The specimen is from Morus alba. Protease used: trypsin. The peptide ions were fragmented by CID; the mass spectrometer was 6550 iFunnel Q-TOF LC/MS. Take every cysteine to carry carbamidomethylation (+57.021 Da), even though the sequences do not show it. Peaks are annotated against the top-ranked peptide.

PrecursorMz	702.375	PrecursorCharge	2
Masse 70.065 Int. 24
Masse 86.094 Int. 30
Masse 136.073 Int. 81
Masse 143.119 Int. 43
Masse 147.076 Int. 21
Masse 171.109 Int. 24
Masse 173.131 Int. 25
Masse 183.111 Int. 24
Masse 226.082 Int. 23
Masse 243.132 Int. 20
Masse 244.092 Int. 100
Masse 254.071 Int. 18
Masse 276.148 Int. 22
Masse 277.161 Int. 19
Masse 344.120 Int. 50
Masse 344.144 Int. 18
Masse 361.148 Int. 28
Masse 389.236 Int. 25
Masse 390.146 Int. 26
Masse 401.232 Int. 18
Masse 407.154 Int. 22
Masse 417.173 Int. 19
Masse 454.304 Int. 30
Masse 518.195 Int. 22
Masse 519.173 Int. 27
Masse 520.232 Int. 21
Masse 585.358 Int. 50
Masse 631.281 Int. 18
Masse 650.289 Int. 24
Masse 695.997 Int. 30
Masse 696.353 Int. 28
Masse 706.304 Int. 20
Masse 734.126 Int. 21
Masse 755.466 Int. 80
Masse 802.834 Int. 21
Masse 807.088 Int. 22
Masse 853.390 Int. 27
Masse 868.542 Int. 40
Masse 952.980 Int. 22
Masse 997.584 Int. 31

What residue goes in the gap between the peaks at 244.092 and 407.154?
That is a gap of 163.062, so it matches tyrosine (Y) (residue mass 163.063).

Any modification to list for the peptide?
No, none.

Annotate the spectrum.
389.236 y3 +IEK
585.358 y5 +PV
755.466 y7 +GL
868.542 y8 +L
997.584 y9 +E
244.092 b2 +EN
407.154 b3 +Y
706.304 b6 +ELG
226.082 b2-H2O
518.195 b4-H2O
519.173 b4-NH3
631.281 b5-H2O
243.132 int EL
70.065 imm P
86.094 imm L/I
136.073 imm Y

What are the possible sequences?
ENYELGLPVIEK (very strong, 99%)

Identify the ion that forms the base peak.
The ion b2 gives the peak at m/z 244.092; it corresponds to the first 2 residues (EN), charge 1+.

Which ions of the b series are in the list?
b2, b3 and b6.

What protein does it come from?
Caffeoyl-CoA O-methyltransferase (L484_027504, W9S8U4, Morus notabilis), residues 115 to 126.

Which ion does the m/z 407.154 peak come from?
At m/z 407.154: b3, corresponding to the first 3 residues (ENY), charge 1+.